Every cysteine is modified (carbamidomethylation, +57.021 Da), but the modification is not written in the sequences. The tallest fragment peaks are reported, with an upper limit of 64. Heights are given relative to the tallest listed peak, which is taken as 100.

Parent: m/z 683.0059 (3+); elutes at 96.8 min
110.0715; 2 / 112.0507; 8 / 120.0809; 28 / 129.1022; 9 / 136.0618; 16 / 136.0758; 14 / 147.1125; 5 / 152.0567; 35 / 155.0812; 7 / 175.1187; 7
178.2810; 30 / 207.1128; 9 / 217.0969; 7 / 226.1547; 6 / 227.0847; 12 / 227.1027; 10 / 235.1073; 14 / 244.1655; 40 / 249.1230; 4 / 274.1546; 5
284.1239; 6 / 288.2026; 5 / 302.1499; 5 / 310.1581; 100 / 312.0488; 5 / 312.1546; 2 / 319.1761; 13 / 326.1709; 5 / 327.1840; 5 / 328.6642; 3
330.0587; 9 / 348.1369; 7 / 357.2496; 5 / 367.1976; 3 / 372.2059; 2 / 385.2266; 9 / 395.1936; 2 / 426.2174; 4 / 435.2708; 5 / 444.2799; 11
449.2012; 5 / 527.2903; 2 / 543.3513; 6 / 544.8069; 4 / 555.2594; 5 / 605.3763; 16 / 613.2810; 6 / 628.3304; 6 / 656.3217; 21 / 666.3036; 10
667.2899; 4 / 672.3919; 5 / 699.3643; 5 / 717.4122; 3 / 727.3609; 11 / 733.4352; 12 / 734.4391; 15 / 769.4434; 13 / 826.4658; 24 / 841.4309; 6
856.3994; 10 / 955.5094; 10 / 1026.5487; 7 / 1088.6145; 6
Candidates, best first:
1. FSMPGFK[Biotin]AEGPEVSLPK (fairly high, 90%)
Precursor mass error: +0.2 ppm
Explained intensity: 42%
Bonds covered: 13 of 16
From protein: AHNAK nucleoprotein (Ahnak, E9Q616)
Location: 1261-1277
Taxon: Mus musculus
Observed mass: 2045.996 Da
Stretches of unproven order: F1-S2, P4-F6
Matched peaks:
110.0715; 2 = ? / 112.0507; 8 = ? / 120.0809; 28 = immonium F / 129.1022; 9 = y1-H2O / 136.0618; 16 = ? / 136.0758; 14 = ? / 147.1125; 5 = y1 / 152.0567; 35 = ? / 155.0812; 7 = ? / 175.1187; 7 = ?
178.2810; 30 = ? / 207.1128; 9 = a2 / 217.0969; 7 = b2-H2O / 226.1547; 6 = y2-H2O / 227.0847; 12 = ? / 227.1027; 10 = ? / 235.1073; 14 = b2 / 244.1655; 40 = y2 / 249.1230; 4 = ? / 274.1546; 5 = ?
284.1239; 6 = internal EGP / 288.2026; 5 = ? / 302.1499; 5 = internal PGF / 310.1581; 100 = ? / 312.0488; 5 = ? / 312.1546; 2 = ? / 319.1761; 13 = ? / 326.1709; 5 = internal PEV / 327.1840; 5 = ? / 328.6642; 3 = ?
330.0587; 9 = ? / 348.1369; 7 = b3-H2O / 357.2496; 5 = y3 / 367.1976; 3 = ? / 372.2059; 2 = ? / 385.2266; 9 = y7(2+) / 395.1936; 2 = ? / 426.2174; 4 = ? / 435.2708; 5 = ? / 444.2799; 11 = y4
449.2012; 5 = ? / 527.2903; 2 = ? / 543.3513; 6 = y5 / 544.8069; 4 = ? / 555.2594; 5 = internal K[Biotin]AE / 605.3763; 16 = ? / 613.2810; 6 = ? / 628.3304; 6 = ? / 656.3217; 21 = internal PGFK[Biotin] / 666.3036; 10 = ?
667.2899; 4 = b6 / 672.3919; 5 = y6 / 699.3643; 5 = ? / 717.4122; 3 = ? / 727.3609; 11 = internal PGFK[Biotin]A / 733.4352; 12 = ? / 734.4391; 15 = ? / 769.4434; 13 = y7 / 826.4658; 24 = y8 / 841.4309; 6 = y14(2+)
856.3994; 10 = internal PGFK[Biotin]AE / 955.5094; 10 = y9 / 1026.5487; 7 = y10 / 1088.6145; 6 = ?

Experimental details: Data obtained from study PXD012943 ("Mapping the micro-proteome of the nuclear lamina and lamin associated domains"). The sample material stems from Mus musculus. Enzyme used for proteolysis: trypsin. The instrument was LTQ Orbitrap, and the fragmentation method was HCD.